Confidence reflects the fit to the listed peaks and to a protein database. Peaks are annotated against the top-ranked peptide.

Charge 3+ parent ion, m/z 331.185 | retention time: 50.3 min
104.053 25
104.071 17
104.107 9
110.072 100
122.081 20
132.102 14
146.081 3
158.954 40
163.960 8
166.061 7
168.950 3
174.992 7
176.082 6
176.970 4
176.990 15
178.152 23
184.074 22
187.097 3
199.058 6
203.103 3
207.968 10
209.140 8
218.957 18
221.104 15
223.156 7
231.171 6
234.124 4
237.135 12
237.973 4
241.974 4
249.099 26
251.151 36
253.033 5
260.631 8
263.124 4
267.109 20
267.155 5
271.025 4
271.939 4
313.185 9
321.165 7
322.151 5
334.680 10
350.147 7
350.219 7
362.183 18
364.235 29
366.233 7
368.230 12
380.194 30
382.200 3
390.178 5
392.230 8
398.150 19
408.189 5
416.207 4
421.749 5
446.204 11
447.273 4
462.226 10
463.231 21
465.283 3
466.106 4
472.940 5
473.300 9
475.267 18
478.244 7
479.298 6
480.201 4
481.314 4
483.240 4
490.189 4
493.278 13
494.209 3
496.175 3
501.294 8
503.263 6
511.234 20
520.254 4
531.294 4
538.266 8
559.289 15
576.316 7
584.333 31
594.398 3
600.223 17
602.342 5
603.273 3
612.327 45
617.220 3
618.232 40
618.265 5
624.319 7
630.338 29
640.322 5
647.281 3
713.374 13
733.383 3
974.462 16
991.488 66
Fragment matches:
132.102	y1
231.171	y2
368.230	y3
481.314	y4
594.398	y5
366.233	y6++
398.150	b3
511.234	b4
624.319	b5
350.219	y3-H2O
421.749	y7-H2O++
483.240	a4
104.053	immonium M
110.072	immonium H
Candidate sequences:
1. MEHLIHVL [99%]
Mods: none
Elemental formula: C45H74N12O11S
Theoretical neutral mass: 990.5321 Da
Cleavages seen: 6 of 7
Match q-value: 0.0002
Species: Homo sapiens
Neutral mass: 990.533 Da

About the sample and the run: The sample was sourced from Homo sapiens. Was there a digestion step? No, the peptides were measured without protease treatment. MS/MS acquired on Orbitrap Fusion Lumos.